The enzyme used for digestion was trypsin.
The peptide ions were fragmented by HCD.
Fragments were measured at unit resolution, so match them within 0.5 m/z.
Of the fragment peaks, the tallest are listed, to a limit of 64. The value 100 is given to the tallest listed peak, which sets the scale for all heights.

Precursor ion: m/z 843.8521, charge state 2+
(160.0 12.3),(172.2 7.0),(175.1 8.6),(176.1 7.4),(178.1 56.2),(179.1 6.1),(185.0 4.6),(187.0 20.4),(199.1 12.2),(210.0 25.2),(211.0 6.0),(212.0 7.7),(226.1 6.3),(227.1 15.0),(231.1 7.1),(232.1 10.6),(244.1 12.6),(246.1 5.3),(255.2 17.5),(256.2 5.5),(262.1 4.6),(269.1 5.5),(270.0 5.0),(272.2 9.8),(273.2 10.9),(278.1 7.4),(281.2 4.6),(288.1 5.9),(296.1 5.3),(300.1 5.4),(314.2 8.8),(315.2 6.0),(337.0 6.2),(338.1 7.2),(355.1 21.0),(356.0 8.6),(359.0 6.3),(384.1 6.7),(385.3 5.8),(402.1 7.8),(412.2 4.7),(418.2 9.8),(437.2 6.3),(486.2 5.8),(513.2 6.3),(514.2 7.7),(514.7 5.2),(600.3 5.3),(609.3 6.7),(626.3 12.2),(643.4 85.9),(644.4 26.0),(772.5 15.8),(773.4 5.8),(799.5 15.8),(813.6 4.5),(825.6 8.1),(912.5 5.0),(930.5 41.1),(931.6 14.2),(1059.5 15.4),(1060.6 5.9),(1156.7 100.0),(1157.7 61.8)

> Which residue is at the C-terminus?
R = arginine.

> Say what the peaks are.
175.1 = y1; 231.1 = b2; 232.1 = y2; 288.1 = b3; 384.1 = b5-H2O; 402.1 = b5; 418.2 = y3; 513.2 = b6-H2O; 600.3 = a7; 626.3 = y5-NH3; 643.4 = y5; 644.4 = y5 iso1; 772.5 = y6; 773.4 = y6 iso1; 912.5 = y8-H2O; 930.5 = y8; 931.6 = y8 iso1; 1059.5 = y9; 1060.6 = y9 iso1; 1156.7 = y10; 1157.7 = y10 iso1

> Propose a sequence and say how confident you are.
#1 DDGGGEPESAEPQWGR - 0.99

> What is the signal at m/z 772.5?
Identity of m/z 772.5: y6 - the last 6 residues (EPQWGR), charge 1+.